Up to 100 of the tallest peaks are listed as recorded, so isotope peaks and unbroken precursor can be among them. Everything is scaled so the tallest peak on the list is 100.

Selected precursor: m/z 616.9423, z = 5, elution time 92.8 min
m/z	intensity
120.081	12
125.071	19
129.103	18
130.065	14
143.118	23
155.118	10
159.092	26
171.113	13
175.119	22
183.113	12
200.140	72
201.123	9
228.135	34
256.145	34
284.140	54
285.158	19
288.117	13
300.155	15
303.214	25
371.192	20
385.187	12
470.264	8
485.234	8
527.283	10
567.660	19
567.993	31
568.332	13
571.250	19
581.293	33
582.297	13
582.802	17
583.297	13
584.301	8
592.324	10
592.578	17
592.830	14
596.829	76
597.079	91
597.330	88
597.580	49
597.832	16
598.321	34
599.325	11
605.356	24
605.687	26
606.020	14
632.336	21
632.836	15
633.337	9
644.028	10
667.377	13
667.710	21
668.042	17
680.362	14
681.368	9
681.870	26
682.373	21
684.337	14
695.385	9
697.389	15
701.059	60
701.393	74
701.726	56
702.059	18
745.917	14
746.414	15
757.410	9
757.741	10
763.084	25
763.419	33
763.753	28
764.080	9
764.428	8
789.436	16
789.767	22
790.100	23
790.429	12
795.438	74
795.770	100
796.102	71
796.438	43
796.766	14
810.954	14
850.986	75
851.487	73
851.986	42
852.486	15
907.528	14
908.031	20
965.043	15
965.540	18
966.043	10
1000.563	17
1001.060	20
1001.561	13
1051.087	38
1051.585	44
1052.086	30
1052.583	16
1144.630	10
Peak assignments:
m/z 175.119: y1 +R
m/z 303.214: y2 +K
m/z 582.802: y10++
m/z 632.336: y11++ +V
m/z 681.870: y12++ +V
m/z 745.917: y13++ +K
m/z 850.986: y15++ +PL
m/z 567.660: y15+++
m/z 907.528: y16++ +I
m/z 605.356: y16+++
m/z 965.043: y17++ +D
m/z 1000.563: y18++ +A
m/z 667.377: y18+++
m/z 1051.087: y19++ +T
m/z 701.059: y19+++
m/z 763.084: y20+++ +W
m/z 795.438: y21+++ +P
m/z 228.135: b2 +NL
m/z 285.158: b3 +G
m/z 527.283: b5 +IE
m/z 598.321: b6 +A
m/z 697.389: b7 +V
m/z 581.293: b6-NH3
m/z 680.362: b7-NH3
m/z 200.140: a2
m/z 143.118: int LG-CO
m/z 171.113: int LG
m/z 256.145: int PW-CO
m/z 284.140: int PW
m/z 288.117: int TAD
m/z 300.155: int GIE
m/z 371.192: int GIEA
m/z 385.187: int PWT
m/z 571.250: int PWTAD
m/z 684.337: int PWTADI
m/z 120.081: immonium F
m/z 159.092: immonium W
m/z 567.993: y15+++ 13C
m/z 568.332: y15+++ 13C2
m/z 582.297: b6-NH3 13C
m/z 599.325: b6 13C
m/z 605.687: y16+++ 13C
m/z 606.020: y16+++ 13C2
m/z 632.836: y11++ 13C
m/z 633.337: y11++ 13C2
m/z 667.710: y18+++ 13C
m/z 668.042: y18+++ 13C2
m/z 681.368: b7-NH3 13C
m/z 682.373: y12++ 13C
m/z 701.393: y19+++ 13C
m/z 701.726: y19+++ 13C2
m/z 702.059: y19+++ 13C3
m/z 746.414: y13++ 13C
m/z 763.419: y20+++ 13C
m/z 763.753: y20+++ 13C2
m/z 795.770: y21+++ 13C
m/z 796.102: y21+++ 13C2
m/z 796.438: y21+++ 13C3
m/z 851.487: y15++ 13C
m/z 851.986: y15++ 13C2
m/z 852.486: y15++ 13C3
m/z 908.031: y16++ 13C
m/z 965.540: y17++ 13C
m/z 966.043: y17++ 13C2
m/z 1001.060: y18++ 13C
m/z 1001.561: y18++ 13C2
m/z 1051.585: y19++ 13C
m/z 1052.086: y19++ 13C2
m/z 1052.583: y19++ 13C3
Top candidate: NLGIEAVPWTADIPLKVVGMFPSRGEKR, 0.99
Modified residues: none | Formula: C140H226N38O38S | Calculated monoisotopic mass: 3079.6641 Da | Explained intensity: 75% | Protein's organism: Homo sapiens | Measured neutral mass: 3079.675 Da | Stretches of unproven order: N1-L2, I4-E5, P14-L15, G19-E26

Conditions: The sample analysed here came from Homo sapiens. Triplex SILAC-labelled cells treated with DMSO or lenalidomide; lysates digested, either anti-K-ε-GG (diGly) peptide enrichment or whole proteome; basic reversed-phase fractionation; LC-MS/MS on Q Exactive. Recorded for this sample: extract: whole proteome; method: triplex SILAC (light/medium/heavy), basic reversed-phase fractionation, Q Exactive; silac mix: light DMSO, medium lenalidomide 1 uM, heavy lenalidomide 10 uM; fraction: 11. Protein cleavage by trypsin. Spectra were acquired by HCD fragmentation.